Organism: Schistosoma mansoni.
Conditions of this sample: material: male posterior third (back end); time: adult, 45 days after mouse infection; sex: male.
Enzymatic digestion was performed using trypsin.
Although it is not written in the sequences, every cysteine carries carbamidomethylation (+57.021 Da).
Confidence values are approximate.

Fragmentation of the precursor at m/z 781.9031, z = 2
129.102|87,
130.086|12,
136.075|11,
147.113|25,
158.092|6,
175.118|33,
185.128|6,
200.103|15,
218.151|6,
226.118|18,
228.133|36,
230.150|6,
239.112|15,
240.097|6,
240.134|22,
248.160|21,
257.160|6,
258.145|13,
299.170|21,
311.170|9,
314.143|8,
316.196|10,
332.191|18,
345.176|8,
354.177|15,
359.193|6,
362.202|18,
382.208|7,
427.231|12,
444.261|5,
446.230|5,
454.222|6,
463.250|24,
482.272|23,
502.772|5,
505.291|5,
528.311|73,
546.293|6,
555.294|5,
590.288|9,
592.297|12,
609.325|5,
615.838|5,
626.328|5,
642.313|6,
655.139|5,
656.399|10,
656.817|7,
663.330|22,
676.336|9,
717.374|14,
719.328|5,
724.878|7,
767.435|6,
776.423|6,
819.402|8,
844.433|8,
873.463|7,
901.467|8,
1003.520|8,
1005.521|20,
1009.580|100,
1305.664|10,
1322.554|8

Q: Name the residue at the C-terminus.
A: Lysine [K].

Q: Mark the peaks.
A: {"129.102": "y1-H2O", "130.086": "y1-NH3", "147.113": "y1", "230.150": "a2", "240.134": "b2-H2O", "248.160": "y2", "258.145": "b2", "345.176": "y3-NH3", "359.193": "b3", "362.202": "y3", "463.250": "y4", "592.297": "y5", "642.313": "b6-NH3", "663.330": "y6", "1005.521": "y9", "1305.664": "y12"}

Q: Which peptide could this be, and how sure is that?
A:
- KETAQTQLAETNTK (99%)

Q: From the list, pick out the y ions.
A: y1, y2, y3, y4, y5, y6, y9 and y12.

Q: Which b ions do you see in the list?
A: b2 and b3.

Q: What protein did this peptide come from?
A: Tropomyosin-2 (P42638), residues 57 to 70; number of other genes with the same peptide: 3.

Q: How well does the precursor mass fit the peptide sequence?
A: The calculated m/z equals 781.9047; accordingly, the error equals -2.0 ppm.